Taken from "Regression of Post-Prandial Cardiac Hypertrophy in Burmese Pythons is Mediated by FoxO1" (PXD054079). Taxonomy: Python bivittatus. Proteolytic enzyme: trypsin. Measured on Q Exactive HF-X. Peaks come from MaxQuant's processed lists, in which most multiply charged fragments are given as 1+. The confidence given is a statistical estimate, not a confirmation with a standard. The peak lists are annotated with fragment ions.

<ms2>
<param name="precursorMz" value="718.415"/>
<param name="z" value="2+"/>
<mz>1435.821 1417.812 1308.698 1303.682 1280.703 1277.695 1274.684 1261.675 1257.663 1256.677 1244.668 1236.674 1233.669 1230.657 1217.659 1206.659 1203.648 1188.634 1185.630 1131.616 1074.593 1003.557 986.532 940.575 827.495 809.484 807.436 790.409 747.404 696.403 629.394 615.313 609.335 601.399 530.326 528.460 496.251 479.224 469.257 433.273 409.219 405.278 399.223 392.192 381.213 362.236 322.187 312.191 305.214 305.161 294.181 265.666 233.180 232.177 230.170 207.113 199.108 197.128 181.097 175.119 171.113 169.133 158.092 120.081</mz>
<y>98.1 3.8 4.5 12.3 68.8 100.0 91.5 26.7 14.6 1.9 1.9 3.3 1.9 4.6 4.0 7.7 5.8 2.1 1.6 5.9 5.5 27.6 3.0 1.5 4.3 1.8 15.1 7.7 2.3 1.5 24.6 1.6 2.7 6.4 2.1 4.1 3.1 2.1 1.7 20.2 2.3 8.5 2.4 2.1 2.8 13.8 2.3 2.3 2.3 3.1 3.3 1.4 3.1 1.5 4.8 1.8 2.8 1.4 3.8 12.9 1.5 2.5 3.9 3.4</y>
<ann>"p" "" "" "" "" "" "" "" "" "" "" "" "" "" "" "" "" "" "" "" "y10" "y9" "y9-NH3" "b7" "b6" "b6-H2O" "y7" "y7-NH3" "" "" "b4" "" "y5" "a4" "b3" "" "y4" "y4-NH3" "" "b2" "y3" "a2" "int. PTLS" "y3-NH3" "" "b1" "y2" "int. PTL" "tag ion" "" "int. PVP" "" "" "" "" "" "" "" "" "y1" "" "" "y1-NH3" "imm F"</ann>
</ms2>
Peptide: (tmtpro)-GAPVPTLSSFR
Est. probability: 0.99
Theoretical neutral mass: 1434.8156 Da
Explained intensity: 41%
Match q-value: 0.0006
Protein match: Desmin (DES, A0A9F2KTA2)
Location: 50-60
Taxon: Python bivittatus
Stretches of unproven order: P5-T6